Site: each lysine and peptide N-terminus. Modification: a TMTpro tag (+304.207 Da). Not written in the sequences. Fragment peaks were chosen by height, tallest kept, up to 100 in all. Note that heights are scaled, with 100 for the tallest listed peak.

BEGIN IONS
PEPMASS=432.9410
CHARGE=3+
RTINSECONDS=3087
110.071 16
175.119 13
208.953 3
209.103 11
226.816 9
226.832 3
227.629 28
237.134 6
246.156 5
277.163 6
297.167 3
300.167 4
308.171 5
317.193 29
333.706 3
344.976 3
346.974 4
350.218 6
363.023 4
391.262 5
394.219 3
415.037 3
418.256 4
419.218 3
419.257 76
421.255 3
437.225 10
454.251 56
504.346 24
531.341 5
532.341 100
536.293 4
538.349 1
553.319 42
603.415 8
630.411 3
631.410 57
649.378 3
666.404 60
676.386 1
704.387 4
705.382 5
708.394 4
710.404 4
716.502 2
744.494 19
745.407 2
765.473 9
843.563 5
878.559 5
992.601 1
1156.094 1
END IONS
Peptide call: NLVLVHAAR [0.99]
Monoisotopic mass: 1295.7998 Da
Share of listed intensity explained: 90%
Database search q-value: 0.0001
Observed mass: 1295.801 Da
Order not shown by the fragments: none
Assigned peaks: imm(H) at 110.071, y1 at 175.119, HA internal at 209.103, y4^2+ at 227.629, VH internal at 237.134, y2 at 246.156, y5^2+ at 277.163, y3-NH3 at 300.167, VHA internal at 308.171, y3 at 317.193, y6^2+ at 333.706, LVH internal at 350.218, a1 at 391.262, b1 at 419.257, LVHA internal at 421.255, y4-NH3 at 437.225, y4 at 454.251, a2 at 504.346, b2 at 532.341, y5-NH3 at 536.293, y5 at 553.319, a3 at 603.415, b3 at 631.410, y6-NH3 at 649.378, y6 at 666.404, a4 at 716.502, b4 at 744.494, y7 at 765.473, b5 at 843.563, y8 at 878.559

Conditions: The proteins underwent trypsin digestion. Mass spectrometer: Orbitrap Fusion Lumos.